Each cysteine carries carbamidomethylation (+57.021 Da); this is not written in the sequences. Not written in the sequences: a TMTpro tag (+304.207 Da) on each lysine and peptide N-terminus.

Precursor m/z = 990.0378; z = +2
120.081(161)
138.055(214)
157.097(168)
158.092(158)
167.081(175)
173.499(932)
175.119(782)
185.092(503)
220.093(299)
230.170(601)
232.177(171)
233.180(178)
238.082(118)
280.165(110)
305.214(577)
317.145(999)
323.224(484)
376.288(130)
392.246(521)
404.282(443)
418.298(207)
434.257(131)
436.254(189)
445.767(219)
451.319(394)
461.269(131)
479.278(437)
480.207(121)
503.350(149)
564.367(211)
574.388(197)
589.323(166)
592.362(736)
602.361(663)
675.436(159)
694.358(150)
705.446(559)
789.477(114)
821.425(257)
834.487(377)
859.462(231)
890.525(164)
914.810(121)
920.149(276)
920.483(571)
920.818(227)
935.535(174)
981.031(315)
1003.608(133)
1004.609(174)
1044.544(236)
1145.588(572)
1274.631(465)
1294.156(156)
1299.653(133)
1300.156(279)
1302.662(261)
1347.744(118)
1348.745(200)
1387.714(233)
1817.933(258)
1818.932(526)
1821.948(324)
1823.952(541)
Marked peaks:
ion	m/z
y1	175.12
y6	602.36
y9	859.46
y11	1044.54
y12	1145.59
y13	1274.63
y14	1387.71
y14 2+	694.36
b1	392.25
b2	479.28
b3	592.36
b4	705.45
b5	834.49
b6	935.54
y1-NH3	158.09
b2-H2O	461.27
a3	564.37
precursor-H2O 2+	981.03
cleaved tag	305.21
Putative IDs:
1) SSLIETGQGAEGGLSLR - 99%
PTMs: only the fixed ones
Theoretical neutral mass: 1978.0656 Da
Intensity explained: 38%
Bonds covered: 9 of 16
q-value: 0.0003
Source protein: Regulator of G-protein signaling 3 (Rgs3, P49797)
Position in protein: 686-702
Precursor neutral mass: 1978.061 Da

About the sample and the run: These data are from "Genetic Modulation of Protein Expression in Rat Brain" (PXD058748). The sample comes from Rattus norvegicus. Recorded for this sample: material: whole brain. The protease used was trypsin. Spectra from Orbitrap Fusion, fragmentation method HCD.